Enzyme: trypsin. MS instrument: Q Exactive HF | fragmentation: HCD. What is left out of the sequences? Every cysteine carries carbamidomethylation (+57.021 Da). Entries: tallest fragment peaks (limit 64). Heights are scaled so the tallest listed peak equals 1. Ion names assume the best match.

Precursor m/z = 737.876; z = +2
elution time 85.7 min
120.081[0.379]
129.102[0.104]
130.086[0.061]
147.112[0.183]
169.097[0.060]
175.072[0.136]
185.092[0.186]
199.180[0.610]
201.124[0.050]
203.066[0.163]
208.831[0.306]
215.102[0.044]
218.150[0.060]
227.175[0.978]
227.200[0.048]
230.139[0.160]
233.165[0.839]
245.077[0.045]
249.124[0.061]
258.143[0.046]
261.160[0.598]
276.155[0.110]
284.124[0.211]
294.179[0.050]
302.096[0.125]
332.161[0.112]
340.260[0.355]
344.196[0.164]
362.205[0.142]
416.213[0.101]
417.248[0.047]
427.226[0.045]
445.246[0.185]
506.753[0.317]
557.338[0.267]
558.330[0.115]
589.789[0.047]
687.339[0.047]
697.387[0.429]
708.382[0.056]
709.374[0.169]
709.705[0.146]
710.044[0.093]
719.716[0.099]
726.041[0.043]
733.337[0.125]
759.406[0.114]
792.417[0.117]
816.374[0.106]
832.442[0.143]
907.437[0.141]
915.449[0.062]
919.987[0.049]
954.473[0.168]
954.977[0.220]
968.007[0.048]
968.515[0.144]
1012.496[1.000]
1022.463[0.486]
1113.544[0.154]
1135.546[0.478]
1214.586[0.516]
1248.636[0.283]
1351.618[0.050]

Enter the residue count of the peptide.
Its length is 12 residues.

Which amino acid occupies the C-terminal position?
That is lysine (K).

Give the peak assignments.
120.081 is F immonium | 129.102 is y1-H2O | 130.086 is y1-NH3 | 147.112 is y1 | 233.165 is a2 | 261.160 is b2 | 294.179 is y2 | 344.196 is b3-H2O | 362.205 is b3 | 445.246 is b4-H2O | 506.753 is y8++ | 687.339 is y5 | 816.374 is y6 | 915.449 is y7 | 1012.496 is y8 | 1113.544 is y9 | 1214.586 is y10

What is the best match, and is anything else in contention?
1. IFTTPVEETYFK | 0.99

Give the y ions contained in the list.
y1, y2, y5, y6, y7, y8, y9 and y10.

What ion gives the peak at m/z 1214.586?
What appears at m/z 1214.586 is y10, namely the last 10 residues (TTPVEETYFK), charge 1+.

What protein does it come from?
Phosphoribosylaminoimidazole-succinocarboxamide synthase (purC, A0A3Q8C907, Liquorilactobacillus hordei), residues 110 to 121.